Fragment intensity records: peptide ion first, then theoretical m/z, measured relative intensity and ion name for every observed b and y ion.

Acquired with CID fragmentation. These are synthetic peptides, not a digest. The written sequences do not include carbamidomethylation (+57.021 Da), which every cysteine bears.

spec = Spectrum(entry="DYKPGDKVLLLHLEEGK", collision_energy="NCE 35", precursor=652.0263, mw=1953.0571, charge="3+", mass=[204.134, 333.177, 356.685, 413.227, 462.219, 469.769, 508.774, 526.311, 565.316, 575.304, 621.858, 639.893, 676.294, 690.388, 697.406, 712.362, 725.917, 746.930, 774.443, 804.389, 811.451, 825.446, 838.491, 875.972, 903.457, 904.483, 938.531, 1051.615, 1150.683], ab=[3, 2, 3, 2, 3, 1, 2, 3, 2, 8, 4, 7, 3, 3, 1, 14, 3, 3, 100, 1, 5, 8, 9, 21, 1, 4, 5, 4, 1], annotation=["y2", "y3", "y6++", "y7++", "y4", "y8++", "b9++", "y9++", "b10++", "y5", "b11++", "y11++", "b6", "b12++", "y12++", "y6", "y13++", "b13++", "y14++", "b7", "b14++", "y7", "y15++", "b15++", "b8", "b16++", "y8", "y9", "y10"])

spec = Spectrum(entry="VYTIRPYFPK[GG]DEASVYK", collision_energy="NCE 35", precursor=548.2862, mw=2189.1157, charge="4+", mass=[263.139, 310.176, 409.245, 460.587, 487.573, 496.277, 498.930, 519.924, 520.782, 527.264, 567.314, 569.308, 575.791, 609.653, 643.335, 649.325, 696.356, 697.690, 730.856, 779.383, 811.383, 812.412], ab=[5, 1, 1, 1, 1, 4, 1, 3, 2, 2, 5, 1, 13, 4, 100, 1, 3, 12, 1, 3, 3, 2], annotation=["b2", "y2", "y3", "b10+++", "y11+++", "y4", "b11+++", "y12+++", "b8++", "y8++", "y5", "b9++", "y9++", "y14+++", "y15+++", "y10++", "y6", "y16+++", "y11++", "y12++", "y7", "b12++"])

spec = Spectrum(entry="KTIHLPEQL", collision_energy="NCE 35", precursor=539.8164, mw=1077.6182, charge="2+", mass=[240.650, 260.160, 343.234, 389.203, 410.240, 474.269, 480.293, 486.256, 593.377, 599.340, 690.430, 736.399, 819.472, 849.483, 947.531, 950.531], ab=[2, 10, 4, 2, 6, 87, 29, 96, 100, 29, 4, 16, 23, 4, 5, 11], annotation=["b4++", "y2", "b3", "y3", "b7++", "b8++", "b4", "y4", "b5", "y5", "b6", "y6", "b7", "y7", "b8", "y8"])

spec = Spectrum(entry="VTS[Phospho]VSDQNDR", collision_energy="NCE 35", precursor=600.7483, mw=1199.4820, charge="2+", mass=[175.119, 201.123, 290.146, 324.141, 368.122, 404.189, 467.190, 500.690, 532.247, 551.214, 554.222, 647.274, 669.249, 734.306, 833.375, 911.351, 1000.373, 1026.378], ab=[2, 10, 4, 2, 6, 10, 1, 2, 16, 16, 3, 19, 6, 100, 13, 1, 28, 2], annotation=["y1", "b2", "y2", "y5++", "b3", "y3", "b4", "y8++", "y4", "y9++", "b5", "y5", "b6", "y6", "y7", "b8", "y8", "b9"])

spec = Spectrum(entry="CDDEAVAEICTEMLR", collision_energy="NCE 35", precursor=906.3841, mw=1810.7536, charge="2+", mass=[276.065, 288.203, 391.092, 419.243, 520.134, 526.249, 548.286, 561.768, 591.172, 611.302, 649.334, 690.240, 761.277, 768.855, 809.364, 826.369, 890.320, 922.448, 1003.404, 1051.491, 1122.528, 1163.434, 1221.597, 1264.482, 1292.634, 1393.525, 1421.676, 1524.565, 1536.703, 1637.649], ab=[1, 2, 9, 6, 10, 3, 13, 2, 12, 4, 16, 34, 23, 8, 58, 6, 25, 33, 23, 42, 100, 7, 30, 6, 20, 7, 2, 4, 1, 4], annotation=["b2", "y2", "b3", "y3", "b4", "y8++", "y4", "y9++", "b5", "y10++", "y5", "b6", "b7", "y13++", "y6", "y14++", "b8", "y7", "b9", "y8", "y9", "b10", "y10", "b11", "y11", "b12", "y12", "b13", "y13", "b14"])

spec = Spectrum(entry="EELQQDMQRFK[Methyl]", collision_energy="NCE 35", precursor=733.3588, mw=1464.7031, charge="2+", mass=[259.092, 308.197, 362.202, 372.177, 419.716, 464.298, 483.745, 500.235, 547.774, 579.764, 592.357, 604.316, 628.294, 653.298, 668.838, 723.397, 743.321, 838.424, 874.361, 966.483, 1094.541, 1158.521, 1207.625, 1305.589], ab=[5, 8, 2, 6, 1, 10, 4, 3, 11, 3, 10, 88, 13, 3, 77, 100, 2, 21, 2, 22, 10, 7, 4, 14], annotation=["b2", "y2", "y5++", "b3", "y6++", "y3", "y7++", "b4", "y8++", "b9++", "y4", "y9++", "b5", "b10++", "y10++", "y5", "b6", "y6", "b7", "y7", "y8", "b9", "y9", "b10"])

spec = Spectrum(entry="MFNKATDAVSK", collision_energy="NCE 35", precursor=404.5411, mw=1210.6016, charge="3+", mass=[147.113, 167.110, 202.629, 234.145, 260.142, 261.131, 279.116, 296.649, 310.666, 333.213, 346.185, 347.173, 393.159, 404.250, 404.687, 410.232, 440.205, 467.254, 489.739, 519.277, 521.254, 533.255, 540.788, 592.291, 620.325, 691.362, 693.339, 808.366], ab=[5, 1, 5, 25, 9, 14, 26, 25, 24, 50, 5, 29, 54, 2, 1, 1, 15, 85, 4, 53, 12, 5, 100, 12, 28, 8, 6, 2], annotation=["y1", "y3++", "y4++", "y2", "y5++", "b4++", "b2", "b5++", "y6++", "y3", "y7++", "b6++", "b3", "y4", "b7++", "y8++", "b8++", "y9++", "b9++", "y5", "b4", "b10++", "y10++", "b5", "y6", "y7", "b6", "b7"])

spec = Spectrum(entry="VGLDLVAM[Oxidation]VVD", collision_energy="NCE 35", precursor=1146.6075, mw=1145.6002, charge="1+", mass=[385.208, 498.292, 550.254, 597.361, 649.323, 668.398, 762.407, 815.433, 914.502, 1013.570, 1047.539], ab=[2, 3, 4, 7, 2, 6, 4, 34, 100, 93, 6], annotation=["b4", "b5", "y5", "b6", "y6", "b7", "y7", "b8", "b9", "b10", "y10"])

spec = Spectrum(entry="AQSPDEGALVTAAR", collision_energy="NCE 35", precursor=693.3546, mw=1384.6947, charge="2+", mass=[200.103, 246.156, 287.135, 317.193, 418.241, 499.215, 517.309, 550.291, 593.807, 628.257, 630.393, 657.836, 685.279, 701.430, 756.316, 758.452, 869.400, 887.495, 968.468, 1002.521, 1069.516, 1099.574, 1140.553, 1186.606, 1211.590], ab=[6, 5, 23, 10, 54, 4, 25, 47, 80, 10, 20, 3, 11, 6, 10, 30, 11, 14, 30, 5, 8, 100, 5, 81, 4], annotation=["b2", "y2", "b3", "y3", "y4", "b5", "y5", "y11++", "y12++", "b6", "y6", "y13++", "b7", "y7", "b8", "y8", "b9", "y9", "b10", "y10", "b11", "y11", "b12", "y12", "b13"])